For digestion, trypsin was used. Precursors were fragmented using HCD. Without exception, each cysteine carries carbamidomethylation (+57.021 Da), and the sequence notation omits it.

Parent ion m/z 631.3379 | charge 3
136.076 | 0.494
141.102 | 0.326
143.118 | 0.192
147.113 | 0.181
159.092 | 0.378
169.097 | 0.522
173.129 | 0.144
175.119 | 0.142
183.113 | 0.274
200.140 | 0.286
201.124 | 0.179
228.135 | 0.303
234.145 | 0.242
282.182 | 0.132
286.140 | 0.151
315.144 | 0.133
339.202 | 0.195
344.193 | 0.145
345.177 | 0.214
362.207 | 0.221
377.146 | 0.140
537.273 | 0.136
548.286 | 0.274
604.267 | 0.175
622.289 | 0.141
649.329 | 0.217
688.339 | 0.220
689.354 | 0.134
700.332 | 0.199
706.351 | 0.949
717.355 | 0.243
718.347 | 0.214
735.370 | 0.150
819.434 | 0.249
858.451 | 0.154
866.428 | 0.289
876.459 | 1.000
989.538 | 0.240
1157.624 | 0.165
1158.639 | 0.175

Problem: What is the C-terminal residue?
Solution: K (lysine).

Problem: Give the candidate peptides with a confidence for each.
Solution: LNSGYSIPAIGLGTWQSK
Confidence: 99%

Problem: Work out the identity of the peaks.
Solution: imm Y (136.076), internal-PA-CO (141.102), y1 (147.113), imm W (159.092), internal-PA (169.097), internal-SI-CO (173.129), internal-SI-H2O (183.113), a2 (200.140), internal-SI (201.124), b2 (228.135), y2 (234.145), internal-IPA (282.182), internal-WQ (315.144), internal-PAIG (339.202), y3-H2O (344.193), y3-NH3 (345.177), y3 (362.207), y4 (548.286), b6-H2O (604.267), b6 (622.289), y5 (649.329), y6-H2O (688.339), y6 (706.351), b7-H2O (717.355), b7-NH3 (718.347), b7 (735.370), y7 (819.434), y8-H2O (858.451), y8 (876.459), y9 (989.538), y11 (1157.624)

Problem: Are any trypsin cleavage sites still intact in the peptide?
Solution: No, none.